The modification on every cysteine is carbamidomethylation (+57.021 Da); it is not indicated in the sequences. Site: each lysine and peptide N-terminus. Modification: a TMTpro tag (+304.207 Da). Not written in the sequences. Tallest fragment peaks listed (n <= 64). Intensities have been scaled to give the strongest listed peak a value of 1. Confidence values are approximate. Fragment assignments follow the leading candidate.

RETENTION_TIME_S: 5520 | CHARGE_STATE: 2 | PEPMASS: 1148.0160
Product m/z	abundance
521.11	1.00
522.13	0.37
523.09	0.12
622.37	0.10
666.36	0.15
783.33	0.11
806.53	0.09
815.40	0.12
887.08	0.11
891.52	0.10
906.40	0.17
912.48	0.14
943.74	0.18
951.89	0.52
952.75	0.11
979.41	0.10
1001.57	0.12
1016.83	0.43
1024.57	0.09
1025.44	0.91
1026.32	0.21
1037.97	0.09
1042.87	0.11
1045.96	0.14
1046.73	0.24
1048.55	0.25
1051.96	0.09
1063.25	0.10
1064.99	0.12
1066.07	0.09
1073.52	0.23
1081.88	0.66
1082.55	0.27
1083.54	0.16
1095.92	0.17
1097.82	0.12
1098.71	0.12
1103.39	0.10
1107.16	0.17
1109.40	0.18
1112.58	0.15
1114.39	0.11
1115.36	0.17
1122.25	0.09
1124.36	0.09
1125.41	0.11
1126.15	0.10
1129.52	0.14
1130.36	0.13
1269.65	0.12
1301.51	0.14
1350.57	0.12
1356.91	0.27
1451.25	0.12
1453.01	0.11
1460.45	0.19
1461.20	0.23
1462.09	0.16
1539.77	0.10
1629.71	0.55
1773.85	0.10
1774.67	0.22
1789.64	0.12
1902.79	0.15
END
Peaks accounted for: 666.36 y5; 1125.41 y9; 1269.65 y11 +GS; 783.33 b4; 912.48 b5 +E; 1301.51 b9; 1629.71 b12 +DNV; 1789.64 b13 +C; 1902.79 b14 +L
Top hit: SDFEENGSMDNVCLFLN
Conf.: 0.90
Calculated monoisotopic mass: 2294.0156 Da
Precursor mass error: +0.8 ppm
Protein match: V-type proton ATPase subunit B, brain isoform (ATP6V1B2, P21281)
Location: 246-262
Neutral mass: 2294.017 Da
Termini: one end was not made by the enzyme
Stretches of unproven order: S1-E4, G7-S8, D10-V12, F15-N17

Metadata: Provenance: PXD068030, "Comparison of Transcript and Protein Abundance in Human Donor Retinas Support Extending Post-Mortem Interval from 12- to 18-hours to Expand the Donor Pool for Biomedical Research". The biological material was derived from Homo sapiens. Sample conditions: material: retina (macular punch inferior to fovea); mixed in multiplex: post-mortem interval 12 h and 18 h, 7 donors; fraction: high pH fraction 20% acetonitrile. Cleaved with trypsin. Run on Orbitrap Eclipse, fragmented with CID. MS2 resolution: low (0.5 m/z tolerance).